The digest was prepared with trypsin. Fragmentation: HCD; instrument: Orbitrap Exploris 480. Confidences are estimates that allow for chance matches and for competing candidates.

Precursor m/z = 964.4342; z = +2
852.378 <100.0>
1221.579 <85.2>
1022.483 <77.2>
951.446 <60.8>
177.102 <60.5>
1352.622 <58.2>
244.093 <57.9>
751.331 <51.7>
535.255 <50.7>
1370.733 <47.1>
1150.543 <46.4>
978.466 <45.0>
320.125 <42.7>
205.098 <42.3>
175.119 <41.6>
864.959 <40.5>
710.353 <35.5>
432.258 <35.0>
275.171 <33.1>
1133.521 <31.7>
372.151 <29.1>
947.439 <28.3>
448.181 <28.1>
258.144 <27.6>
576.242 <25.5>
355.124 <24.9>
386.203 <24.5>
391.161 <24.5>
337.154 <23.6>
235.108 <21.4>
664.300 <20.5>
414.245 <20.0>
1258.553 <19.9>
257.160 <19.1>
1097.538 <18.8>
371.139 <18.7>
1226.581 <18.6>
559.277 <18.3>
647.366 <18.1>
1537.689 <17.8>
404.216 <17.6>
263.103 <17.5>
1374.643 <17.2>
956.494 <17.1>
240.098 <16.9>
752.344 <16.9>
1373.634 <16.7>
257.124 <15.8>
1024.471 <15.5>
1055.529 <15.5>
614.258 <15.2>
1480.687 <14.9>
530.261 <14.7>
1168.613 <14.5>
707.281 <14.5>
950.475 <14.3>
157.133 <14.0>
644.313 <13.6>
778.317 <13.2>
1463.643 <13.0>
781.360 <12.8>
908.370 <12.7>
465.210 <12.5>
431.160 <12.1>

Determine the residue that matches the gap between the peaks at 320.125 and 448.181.
The spacing comes out at 128.056. That corresponds to glutamine (Q), residue mass 128.059.

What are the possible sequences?
GFDQQMAQAVTSEMEQK
Estimated confidence: 99%

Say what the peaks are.
177.102: a2
205.098: b2
235.108: internal FD-CO
244.093: internal DQ
257.124: internal QQ
257.160: y2-H2O
258.144: y2-NH3
263.103: internal FD
275.171: y2
320.125: b3
372.151: internal DQQ
386.203: y3-H2O
391.161: internal FDQ
404.216: y3
431.160: b4-NH3
448.181: b4
535.255: y4
576.242: b5
664.300: y5
707.281: b6
751.331: y6
778.317: b7
852.378: y7
951.446: y8
1022.483: y9
1133.521: y10-NH3
1150.543: y10
1221.579: y11
1352.622: y12
1463.643: y13-NH3
1480.687: y13

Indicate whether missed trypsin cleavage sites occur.
None present.